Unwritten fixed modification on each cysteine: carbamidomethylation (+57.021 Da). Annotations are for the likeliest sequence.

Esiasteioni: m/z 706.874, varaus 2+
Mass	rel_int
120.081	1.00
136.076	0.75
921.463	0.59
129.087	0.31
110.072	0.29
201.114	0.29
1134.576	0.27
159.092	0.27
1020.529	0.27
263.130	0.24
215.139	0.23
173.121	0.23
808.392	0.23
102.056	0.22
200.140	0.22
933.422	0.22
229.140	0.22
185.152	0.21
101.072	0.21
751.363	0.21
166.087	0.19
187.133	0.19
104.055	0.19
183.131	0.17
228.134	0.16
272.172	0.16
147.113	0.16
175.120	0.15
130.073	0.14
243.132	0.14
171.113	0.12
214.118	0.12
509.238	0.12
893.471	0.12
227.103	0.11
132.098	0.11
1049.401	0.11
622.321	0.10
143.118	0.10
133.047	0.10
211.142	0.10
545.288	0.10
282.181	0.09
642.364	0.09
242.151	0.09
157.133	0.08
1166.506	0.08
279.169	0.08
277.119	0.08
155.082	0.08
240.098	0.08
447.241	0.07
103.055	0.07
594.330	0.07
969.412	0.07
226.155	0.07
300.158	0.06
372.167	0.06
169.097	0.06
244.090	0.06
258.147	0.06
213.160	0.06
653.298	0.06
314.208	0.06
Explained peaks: 166.087 y1; 279.169 y2; 243.132 b2; 509.238 b4; 622.321 b5; 751.363 b6; 808.392 b7; 921.463 b8; 1020.529 b9; 1134.576 b10; 215.139 a2; 893.471 a8; 300.158 internal-LEG; 102.056 imm E; 110.072 imm H; 120.081 imm F
First choice: LEEHLEGIVNIF [99%]
Modifications: none
Explained intensity: 37%
Bond coverage: 9 of 11
Peptide ends: one end was not made by the enzyme
Order taken from the database: L1-E2, E3-H4

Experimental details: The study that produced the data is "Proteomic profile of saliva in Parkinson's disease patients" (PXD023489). Source species: Homo sapiens. The sample: material: saliva. Protein digestion was performed with trypsin. Data were collected on Q Exactive.